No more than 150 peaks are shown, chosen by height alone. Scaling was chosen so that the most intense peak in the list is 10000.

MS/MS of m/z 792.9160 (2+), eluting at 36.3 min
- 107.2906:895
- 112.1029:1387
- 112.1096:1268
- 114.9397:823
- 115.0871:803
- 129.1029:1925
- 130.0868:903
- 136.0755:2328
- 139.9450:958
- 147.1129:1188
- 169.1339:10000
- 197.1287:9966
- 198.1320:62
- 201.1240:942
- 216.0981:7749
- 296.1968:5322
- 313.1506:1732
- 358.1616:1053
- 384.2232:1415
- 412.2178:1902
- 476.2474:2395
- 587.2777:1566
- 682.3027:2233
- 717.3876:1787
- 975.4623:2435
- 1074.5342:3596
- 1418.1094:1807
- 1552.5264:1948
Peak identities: 147.1129 [y1 +K], 476.2474 [y4 +SNQ], 717.3876 [y6 +IQ], 975.4623 [y8 +EE], 1074.5342 [y9 +V], 216.0981 [b2 +TN], 313.1506 [b3 +P], 412.2178 [b4 +V], 129.1029 [y1-H2O], 130.0868 [y1-NH3], 587.2777 [y5-NH3], 384.2232 [a4], 296.1968 [internal-PVV], 358.1616 [internal-VEE]
Rank 1: TNPVVVEEIQSNQK (prob. 0.99)
PTMs: none; Theoretical neutral mass: 1583.8155 Da; Mass error: +1.2 ppm; Explained intensity: 50%; Bond coverage: 8 of 13; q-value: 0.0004; Protein match: Flagellar biosynthesis protein FlhA (flhA, S5ZZE3); Location: 516-529; Order taken from the database: T1-N2, I9-Q10, S11-Q13

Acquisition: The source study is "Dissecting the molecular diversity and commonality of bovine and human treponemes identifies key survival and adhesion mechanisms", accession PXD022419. Conditions of this sample: organism: Treponema pedis; material: cell pellet. Cleavage enzyme: trypsin. Acquired on Q Exactive.